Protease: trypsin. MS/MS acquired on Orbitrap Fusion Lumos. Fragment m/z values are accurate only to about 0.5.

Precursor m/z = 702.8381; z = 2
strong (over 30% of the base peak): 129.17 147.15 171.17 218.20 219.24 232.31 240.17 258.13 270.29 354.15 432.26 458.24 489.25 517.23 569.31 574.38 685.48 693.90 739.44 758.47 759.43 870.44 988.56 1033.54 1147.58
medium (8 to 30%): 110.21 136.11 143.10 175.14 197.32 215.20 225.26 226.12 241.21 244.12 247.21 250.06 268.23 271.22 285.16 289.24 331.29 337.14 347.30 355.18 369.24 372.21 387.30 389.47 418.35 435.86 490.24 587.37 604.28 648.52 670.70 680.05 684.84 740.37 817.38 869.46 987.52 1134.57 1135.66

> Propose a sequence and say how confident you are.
{"EQNYMGLHTVGR": "99%"}

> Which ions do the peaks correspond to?
y1 = 175.14, y2 = 232.31, y3 = 331.29, y4 = 432.26, y5 = 569.31, y7 = 739.44, y8 = 870.44, y8++ = 435.86, y9 = 1033.54, y10 = 1147.58, y10++ = 574.38, b2 = 258.13, b3 = 372.21, b10++ = 587.37, y2-NH3 = 215.20, b2-H2O = 240.17, b3-H2O = 354.15, b4-H2O or y9++ = 517.23, parent-H2O++ = 693.90, immonium H = 110.21, immonium Y = 136.11, y7 iso1 = 740.37

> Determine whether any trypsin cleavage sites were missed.
Missed sites: 0.

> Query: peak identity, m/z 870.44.
The ion at m/z 870.44 is y8, corresponding to the last 8 residues (MGLHTVGR), charge 1+.

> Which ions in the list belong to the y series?
y1, y2, y3, y4, y5, y7, y8, y9 and y10.

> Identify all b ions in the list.
b2, b3 and b10.